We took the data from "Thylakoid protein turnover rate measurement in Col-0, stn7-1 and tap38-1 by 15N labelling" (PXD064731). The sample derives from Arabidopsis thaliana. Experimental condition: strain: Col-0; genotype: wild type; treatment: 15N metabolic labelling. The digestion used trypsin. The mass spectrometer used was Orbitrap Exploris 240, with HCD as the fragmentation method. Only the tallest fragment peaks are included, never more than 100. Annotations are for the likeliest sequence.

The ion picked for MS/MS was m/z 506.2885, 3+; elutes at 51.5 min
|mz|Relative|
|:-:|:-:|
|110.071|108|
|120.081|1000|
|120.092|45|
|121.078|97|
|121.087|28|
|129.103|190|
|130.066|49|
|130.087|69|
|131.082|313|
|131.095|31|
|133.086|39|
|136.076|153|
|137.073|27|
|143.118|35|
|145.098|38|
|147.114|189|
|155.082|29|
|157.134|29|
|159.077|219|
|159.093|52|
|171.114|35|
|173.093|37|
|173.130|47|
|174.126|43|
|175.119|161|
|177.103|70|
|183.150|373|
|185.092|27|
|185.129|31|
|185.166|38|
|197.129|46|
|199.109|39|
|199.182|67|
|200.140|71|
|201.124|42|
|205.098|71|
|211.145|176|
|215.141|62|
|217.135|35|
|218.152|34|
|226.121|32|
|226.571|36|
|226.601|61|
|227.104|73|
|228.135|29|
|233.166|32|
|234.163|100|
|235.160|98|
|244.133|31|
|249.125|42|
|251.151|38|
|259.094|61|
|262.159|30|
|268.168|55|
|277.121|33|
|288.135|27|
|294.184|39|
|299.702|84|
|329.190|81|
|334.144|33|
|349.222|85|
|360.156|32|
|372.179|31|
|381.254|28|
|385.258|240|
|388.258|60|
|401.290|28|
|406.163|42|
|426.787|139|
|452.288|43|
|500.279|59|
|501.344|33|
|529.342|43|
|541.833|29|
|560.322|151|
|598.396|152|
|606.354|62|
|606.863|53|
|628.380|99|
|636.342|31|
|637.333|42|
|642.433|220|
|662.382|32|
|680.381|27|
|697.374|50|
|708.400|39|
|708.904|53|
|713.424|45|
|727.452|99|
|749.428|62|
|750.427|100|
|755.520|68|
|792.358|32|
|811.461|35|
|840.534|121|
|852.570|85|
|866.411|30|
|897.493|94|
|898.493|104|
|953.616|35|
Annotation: 175.119: y1, 385.258: y3, 500.279: y4, 628.380: y5, 727.452: y6, 840.534: y7, 953.616: y8, 541.833: y9++, 606.354: y10++, 708.400: y12++, 159.077: b2, 288.135: b3-H2O, 131.082: a2, 334.144: int GFE, 372.179: int EEI, 406.163: int FEE, 120.081: F immonium, 708.904: y12++ isotope
Suggested sequence: TGFEEILVKDPLR [99%]
Formula: C69H113N17O21; Error: +9.2 ppm; Share of listed intensity explained: 33%; Precursor neutral mass: 1515.844 Da; Stretches of unproven order: P11-L12
Looks chimeric with: SAPILQLIR (2+), giving 401.290: y3, 642.433: y5, 755.520: y6, 852.570: y7